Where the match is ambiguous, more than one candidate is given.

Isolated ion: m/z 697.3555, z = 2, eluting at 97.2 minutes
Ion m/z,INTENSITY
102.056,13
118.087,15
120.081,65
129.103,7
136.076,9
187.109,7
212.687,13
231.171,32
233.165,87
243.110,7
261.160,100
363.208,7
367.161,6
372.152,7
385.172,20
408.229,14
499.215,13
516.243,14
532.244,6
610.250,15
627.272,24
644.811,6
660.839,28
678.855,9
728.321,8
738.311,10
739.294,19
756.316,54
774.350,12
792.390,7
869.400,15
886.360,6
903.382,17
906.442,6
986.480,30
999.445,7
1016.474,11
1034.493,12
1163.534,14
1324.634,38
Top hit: FLFPGTENQELV (0.99)
Calculated monoisotopic mass: 1392.6925 Da
Error: +2.8 ppm
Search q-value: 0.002
Neutral mass: 1392.696 Da
Order not fixed by the main ion series: F1-L2, P4-E7
Ion assignments: b2+ 261.160, a2+ 233.165, immonium F 120.081, y2+ 231.171, y9+ 986.480, int PGTENQ 627.272, int PGTE 385.172, y1+ 118.087, b3+ 408.229, b10+ 1163.534, int PGTEN 499.215, immonium E 102.056, b9+ 1034.493, b9-H2O+ 1016.474, b7+ 792.390, int NQ 243.110, int ENQ 372.152, b8+ 906.442

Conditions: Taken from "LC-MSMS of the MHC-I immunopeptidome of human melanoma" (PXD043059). The sample was obtained from Homo sapiens. Sample conditions: extract: MHC class I immunoprecipitated peptides. Proteolytic digestion was not part of the sample preparation. Spectra were acquired on orbitrap.